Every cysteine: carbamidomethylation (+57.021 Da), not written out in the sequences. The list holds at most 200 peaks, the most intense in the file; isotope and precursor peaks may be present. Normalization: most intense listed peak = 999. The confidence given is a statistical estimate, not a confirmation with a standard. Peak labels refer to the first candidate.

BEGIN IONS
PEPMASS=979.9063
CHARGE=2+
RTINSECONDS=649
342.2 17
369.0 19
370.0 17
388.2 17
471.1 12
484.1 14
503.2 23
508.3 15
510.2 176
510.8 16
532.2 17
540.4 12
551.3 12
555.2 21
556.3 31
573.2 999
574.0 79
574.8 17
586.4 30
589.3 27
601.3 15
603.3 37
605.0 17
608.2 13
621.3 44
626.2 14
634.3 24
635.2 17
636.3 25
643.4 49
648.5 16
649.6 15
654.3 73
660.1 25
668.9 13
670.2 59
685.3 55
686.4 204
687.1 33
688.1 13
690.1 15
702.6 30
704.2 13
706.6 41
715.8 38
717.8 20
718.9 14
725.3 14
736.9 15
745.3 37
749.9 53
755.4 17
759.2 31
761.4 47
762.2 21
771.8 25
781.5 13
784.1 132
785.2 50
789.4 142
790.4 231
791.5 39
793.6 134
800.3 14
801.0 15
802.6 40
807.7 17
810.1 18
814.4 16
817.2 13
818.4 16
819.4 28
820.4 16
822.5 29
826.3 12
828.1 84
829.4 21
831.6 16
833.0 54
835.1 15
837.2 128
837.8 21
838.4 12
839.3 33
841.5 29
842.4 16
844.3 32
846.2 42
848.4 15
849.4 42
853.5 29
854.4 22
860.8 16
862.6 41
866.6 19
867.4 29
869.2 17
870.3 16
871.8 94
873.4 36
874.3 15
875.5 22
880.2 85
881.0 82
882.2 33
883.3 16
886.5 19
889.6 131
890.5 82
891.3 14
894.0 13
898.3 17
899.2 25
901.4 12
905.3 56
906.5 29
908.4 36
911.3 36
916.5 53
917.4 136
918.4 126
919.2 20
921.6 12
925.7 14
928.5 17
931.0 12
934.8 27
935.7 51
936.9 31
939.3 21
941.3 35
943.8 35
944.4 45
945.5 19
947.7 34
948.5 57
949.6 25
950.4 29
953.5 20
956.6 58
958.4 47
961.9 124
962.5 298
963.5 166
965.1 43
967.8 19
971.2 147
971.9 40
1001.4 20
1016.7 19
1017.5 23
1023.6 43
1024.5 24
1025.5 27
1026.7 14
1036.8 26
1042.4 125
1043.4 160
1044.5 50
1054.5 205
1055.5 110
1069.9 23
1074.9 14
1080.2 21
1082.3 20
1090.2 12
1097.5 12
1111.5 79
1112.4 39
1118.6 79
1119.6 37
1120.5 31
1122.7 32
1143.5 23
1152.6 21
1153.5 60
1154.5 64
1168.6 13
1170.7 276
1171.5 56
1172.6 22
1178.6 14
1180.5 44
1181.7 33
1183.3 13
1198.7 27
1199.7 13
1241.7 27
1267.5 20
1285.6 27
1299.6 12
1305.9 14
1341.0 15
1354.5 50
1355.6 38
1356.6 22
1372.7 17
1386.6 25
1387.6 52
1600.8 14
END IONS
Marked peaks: 603.3: b6 | 789.4: b8 | 889.6: b19++ or a9 | 905.3: y10 | 906.5: y10 isotope | 917.4: b9 | 971.2: prec-H2O++ | 1042.4: y11 | 1054.5: b10 | 1055.5: b10 isotope | 1111.5: b11 | 1112.4: b11 isotope | 1180.5: b12-H2O | 1181.7: b12-H2O isotope | 1198.7: b12 | 1199.7: b12 isotope | 1285.6: b13
Call: SGQSSRGEQHGSSSGSSSSY, 99%
Calculated mass: 1957.7998 Da
Precursor mass error: -0.9 ppm
Bond coverage: 7 of 19
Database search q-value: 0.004
Protein: Hornerin (HRNR, Q86YZ3)
Protein positions: 1904-1923
Protein's organism: Homo sapiens
Neutral mass: 1957.798 Da
Peptide ends: one end was not made by the enzyme
Stretches of unproven order: S1-R6, G7-E8, S14-Y20

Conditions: Derived from Homo sapiens. Sample details: method: Orbitrap Fusion Lumos, chymotrypsin digest, CID. The protease here was chymotrypsin. Ions fragmented via CID. Fragments were measured at unit resolution, so match them within 0.5 m/z.